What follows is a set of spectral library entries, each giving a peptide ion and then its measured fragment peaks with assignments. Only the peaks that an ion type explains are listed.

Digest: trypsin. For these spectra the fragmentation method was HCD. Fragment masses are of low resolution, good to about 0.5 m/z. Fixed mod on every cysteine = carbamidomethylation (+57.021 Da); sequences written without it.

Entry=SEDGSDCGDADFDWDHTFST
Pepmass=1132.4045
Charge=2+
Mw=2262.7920
|Ion m/z|Int.|Annotation|
|:-:|:-:|:-:|
|189.10|1000|a2|
|207.10|284|y2|
|217.06|638|b2|
|332.15|457|b3|
|354.09|436|y3|
|371.22|357|b4-H2O|
|455.19|436|y4|
|458.17|260|b5-H2O|
|573.27|315|b6-H2O|
|574.27|720|y5-H2O|
|592.26|722|y5|
|707.26|614|y6|
|893.40|268|y7|
|1513.64|314|y13|
How sure: high